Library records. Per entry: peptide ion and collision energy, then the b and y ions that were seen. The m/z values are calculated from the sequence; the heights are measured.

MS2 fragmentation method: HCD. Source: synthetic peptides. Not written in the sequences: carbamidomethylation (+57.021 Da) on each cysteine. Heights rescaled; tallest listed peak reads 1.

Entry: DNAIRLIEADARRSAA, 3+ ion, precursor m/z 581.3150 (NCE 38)
161.092   0.200 y2
230.077   0.322 b2
280.667   0.210 y5^2+
301.114   0.172 b3
316.185   1.000 y6^2+
373.699   0.144 y7^2+
409.217   0.442 y8^2+
530.281   0.115 y10^2+
570.299   0.137 b5
586.823   0.186 y11^2+
631.363   0.086 y6
747.910   0.082 b13^2+
925.510   0.132 b8
996.547   0.105 b9
1111.574   0.147 b10

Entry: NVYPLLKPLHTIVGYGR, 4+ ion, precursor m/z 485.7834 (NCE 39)
175.119   0.412 y1
214.119   0.111 b2
232.140   0.155 y2
395.204   0.098 y3
451.746   0.161 y8^2+
452.225   0.757 y4
515.977   0.208 b14^3+
521.984   0.075 y14^3+
551.294   1.000 y5
556.814   0.323 y10^2+
620.862   0.192 y11^2+
664.378   0.479 y6
677.404   0.083 y12^2+
733.946   0.051 y13^2+
765.425   0.580 y7
782.472   0.050 y14^2+
902.484   0.162 y8
1015.568   0.060 y9
1112.621   0.462 y10

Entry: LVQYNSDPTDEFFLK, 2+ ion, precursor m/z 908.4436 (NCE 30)
147.113   0.122 y1
213.160   0.358 b2
260.197   0.141 y2
341.218   0.660 b3
407.265   0.191 y3
498.755   0.082 y8^2+
504.282   0.073 b4
554.334   0.196 y4
556.269   0.016 y9^2+
618.325   0.027 b5
683.376   0.192 y5
798.403   0.083 y6
802.367   0.023 y13^2+
820.384   0.029 b7
899.451   0.064 y7
996.504   1.000 y8
1111.531   0.193 y9
1198.563   0.269 y10
1262.554   0.007 b11
1312.606   0.321 y11
1475.669   0.275 y12
1603.728   0.032 y13

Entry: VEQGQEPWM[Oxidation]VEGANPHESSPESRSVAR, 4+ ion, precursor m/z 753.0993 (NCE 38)
175.119   0.402 y1
229.118   0.387 b2
338.198   0.375 y6^2+
345.224   0.033 y3
357.177   0.155 b3
414.198   0.077 b4
432.257   0.081 y4
447.888   0.158 y12^3+
480.239   0.184 y13^3+
494.762   0.047 y9^2+
518.254   0.026 y14^3+
538.278   0.270 y10^2+
560.940   0.064 y16^3+
602.799   0.406 y11^2+
603.954   0.072 y17^3+
636.977   0.035 y18^3+
671.329   0.294 y12^2+
675.390   0.116 y6
685.989   0.036 y19^3+
719.855   1.000 y13^2+
768.352   0.114 b7
776.877   0.226 y14^2+
780.366   0.040 y21^3+
812.395   0.139 y15^2+
840.906   0.901 y16^2+
901.485   0.066 y8
905.427   0.778 y17^2+
954.962   0.742 y18^2+
1028.479   0.171 y19^2+
1075.549   0.077 y10
1121.519   0.056 y20^2+
1204.592   0.052 y11

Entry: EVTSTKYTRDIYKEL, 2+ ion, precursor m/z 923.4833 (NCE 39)
132.102   0.127 y1
229.118   1.000 b2
330.166   0.263 b3
389.239   0.352 y3
552.303   0.092 y4
591.293   0.268 b10^2+
793.415   0.059 b13^2+
809.404   0.119 b7
809.428   0.119 y13^2+
936.515   0.146 y7
1037.563   0.364 y8
1066.553   0.172 b9
1181.580   0.640 b10
1200.626   0.790 y9
1294.664   0.130 b11
1328.721   0.571 y10
1429.769   0.731 y11
1457.727   0.184 b12
1516.801   0.417 y12
1617.848   0.369 y13

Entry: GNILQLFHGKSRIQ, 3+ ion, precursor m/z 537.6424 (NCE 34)
147.076   0.079 y1
172.072   1.000 b2
260.160   0.019 y2
285.156   0.263 b3
344.709   0.025 y6^2+
413.238   0.534 y7^2+
416.262   0.031 y3
486.772   0.292 y8^2+
503.294   0.146 y4
526.298   0.044 b5
543.314   0.349 y9^2+
598.333   0.337 b11^2+
607.344   0.418 y10^2+
631.389   0.078 y5
663.886   0.814 y11^2+
688.410   0.467 y6
720.428   0.168 y12^2+
825.469   0.271 y7
972.537   0.148 y8
1085.621   0.082 y9
1213.680   0.010 y10

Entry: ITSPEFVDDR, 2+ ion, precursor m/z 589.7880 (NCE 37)
175.119   0.622 y1
215.139   0.142 b2
290.146   1.000 y2
405.173   0.208 y3
439.206   0.376 y7^2+
482.722   0.021 y8^2+
504.241   0.275 y4
651.310   0.970 y5
780.352   0.551 y6
877.405   0.777 y7
964.437   0.622 y8
1065.485   0.330 y9

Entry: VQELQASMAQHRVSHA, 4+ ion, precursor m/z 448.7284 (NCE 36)
227.114   0.392 y2
228.134   0.867 b2
314.146   0.167 y3
346.175   0.009 y9^3+
353.691   0.119 y6^2+
357.177   1.000 b3
375.186   0.026 y10^3+
413.214   0.098 y4
417.720   0.257 y7^2+
453.239   0.622 y8^2+
470.261   0.355 b4
518.759   0.263 y9^2+
562.275   0.389 y10^2+
569.315   0.278 y5
597.793   0.180 y11^2+
661.823   0.017 y12^2+
669.357   0.016 b6
690.346   0.016 b12^2+
706.374   0.567 y6
718.365   0.024 y13^2+
783.396   0.028 b14^2+
834.433   0.302 y7
887.429   0.011 b8
905.470   0.316 y8
1036.510   0.043 y9
1123.542   0.030 y10
1194.580   0.018 y11

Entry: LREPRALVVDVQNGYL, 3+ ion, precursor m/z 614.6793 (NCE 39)
132.102   0.103 y1
270.192   0.026 b2
295.165   0.062 y2
326.698   0.014 b5^2+
399.235   0.064 b3
418.759   0.027 b7^2+
468.293   0.081 b8^2+
517.827   0.056 b9^2+
575.341   1.000 b10^2+
624.875   0.093 b11^2+
688.904   0.184 b12^2+
723.426   0.019 b6
745.926   0.008 b13^2+
774.436   0.020 b14^2+
1149.674   0.009 b10

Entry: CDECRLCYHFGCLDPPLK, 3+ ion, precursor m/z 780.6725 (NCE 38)
147.113   0.216 y1
260.197   0.084 y2
276.065   0.067 b2
357.250   0.369 y3
405.107   0.041 b3
454.302   1.000 y4
497.681   0.011 b7^2+
579.212   0.011 b8^2+
647.742   0.151 b9^2+
749.787   0.078 b11^2+
829.802   0.089 b12^2+
834.323   0.060 b6
943.857   0.188 b14^2+
994.354   0.104 b7
1046.534   0.019 y9
1157.417   0.175 b8
1294.476   0.075 b9

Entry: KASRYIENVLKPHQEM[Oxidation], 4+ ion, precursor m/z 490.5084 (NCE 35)
166.053   1.000 y1
295.096   0.067 y2
300.153   0.022 y7^3+
329.137   0.017 y5^2+
360.214   0.053 b6^2+
423.154   0.083 y3
424.735   0.112 b7^2+
481.756   0.684 b8^2+
512.960   0.146 b13^3+
531.291   0.352 b9^2+
555.646   0.047 b14^3+
560.213   0.072 y4
587.298   0.099 y14^3+
587.833   0.066 b10^2+
610.977   0.147 y15^3+
657.266   0.398 y5
768.936   0.071 b13^2+
785.361   0.099 y6
848.462   0.042 b7
898.445   0.058 y7
962.505   0.104 b8
1061.574   0.045 b9

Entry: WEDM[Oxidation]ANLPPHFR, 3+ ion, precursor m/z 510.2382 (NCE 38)
175.119   0.286 y1
230.127   0.064 y3^2+
278.653   0.115 y4^2+
322.187   0.176 y2
327.180   0.161 y5^2+
431.156   0.022 b3
459.246   0.148 y3
556.299   0.752 y4
578.192   0.060 b4
653.352   1.000 y5
766.436   0.101 y6
880.479   0.077 y7
951.516   0.072 y8

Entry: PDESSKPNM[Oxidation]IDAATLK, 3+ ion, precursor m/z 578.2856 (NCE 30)
147.113   0.390 y1
213.087   0.604 b2
260.197   0.172 y2
342.130   0.232 b3
361.245   0.084 y3
429.162   0.053 b4
432.282   0.047 y4
501.713   0.035 b9^2+
503.319   0.145 y5
516.194   0.049 b5
545.284   0.253 y10^2+
609.332   0.092 y11^2+
615.769   0.116 b11^2+
618.346   0.160 y6
644.289   0.107 b6
651.288   0.092 b12^2+
652.848   0.141 y12^2+
686.806   0.056 b13^2+
696.364   0.374 y13^2+
731.430   0.108 y7
760.885   0.542 y14^2+
818.398   1.000 y15^2+
878.465   0.044 y8
992.508   0.042 y9
1089.561   0.267 y10

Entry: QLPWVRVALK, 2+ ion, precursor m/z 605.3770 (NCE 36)
147.113   0.158 y1
242.150   0.076 b2
260.197   0.040 y2
331.234   0.017 y3
339.203   0.009 b3
430.302   0.006 y4
436.279   0.008 y7^2+
484.806   0.398 y8^2+
541.348   0.007 y9^2+
586.404   0.066 y5
685.472   0.105 y6
871.551   0.149 y7
879.520   0.008 b7
968.604   1.000 y8
1063.641   0.021 b9
1081.688   0.018 y9